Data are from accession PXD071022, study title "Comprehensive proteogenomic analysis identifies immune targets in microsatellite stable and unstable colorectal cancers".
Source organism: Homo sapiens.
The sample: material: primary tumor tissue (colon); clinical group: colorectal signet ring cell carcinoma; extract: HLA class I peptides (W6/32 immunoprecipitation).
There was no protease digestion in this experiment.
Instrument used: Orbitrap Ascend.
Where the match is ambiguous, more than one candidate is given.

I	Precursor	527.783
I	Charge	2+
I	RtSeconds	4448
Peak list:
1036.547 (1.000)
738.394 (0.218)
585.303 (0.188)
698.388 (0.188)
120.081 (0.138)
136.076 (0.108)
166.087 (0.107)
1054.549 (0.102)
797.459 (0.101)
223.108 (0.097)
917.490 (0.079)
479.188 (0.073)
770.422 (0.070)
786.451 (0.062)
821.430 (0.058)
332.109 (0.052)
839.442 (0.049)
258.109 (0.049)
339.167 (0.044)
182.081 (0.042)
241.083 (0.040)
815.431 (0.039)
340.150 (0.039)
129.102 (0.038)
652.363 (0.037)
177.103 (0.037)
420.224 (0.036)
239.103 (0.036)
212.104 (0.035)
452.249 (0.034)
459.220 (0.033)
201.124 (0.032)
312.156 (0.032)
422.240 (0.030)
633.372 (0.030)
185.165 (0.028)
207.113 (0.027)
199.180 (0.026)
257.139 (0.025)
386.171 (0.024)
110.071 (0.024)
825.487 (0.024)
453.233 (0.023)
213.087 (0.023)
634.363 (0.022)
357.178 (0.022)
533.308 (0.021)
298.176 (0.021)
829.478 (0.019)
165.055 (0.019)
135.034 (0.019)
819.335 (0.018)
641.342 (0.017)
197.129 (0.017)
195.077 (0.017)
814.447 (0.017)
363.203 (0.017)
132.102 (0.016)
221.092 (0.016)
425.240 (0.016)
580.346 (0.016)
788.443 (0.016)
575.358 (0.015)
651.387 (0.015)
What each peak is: 166.087 (y1); 223.108 (y2); 386.171 (y3); 585.303 (y5); 698.388 (y6); 797.459 (y7); 258.109 (b2); 357.178 (b3); 241.083 (b2-NH3); 339.167 (b3-H2O); 340.150 (b3-NH3); 452.249 (b4-H2O); 453.233 (b4-NH3); 580.346 (b5-H2O); 651.387 (b6-H2O); 652.363 (b6-NH3); 814.447 (b7-H2O); 815.431 (b7-NH3); 363.203 (int KAY); 420.224 (int KAYG); 120.081 (imm(F)); 136.076 (imm(Y))
Leading candidate: QEVIKAYGF (99%)
Molecular formula: C50H75N11O14
Bonds covered: 6 of 8
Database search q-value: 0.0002
Source protein: Protein C10 (C12orf57, Q99622)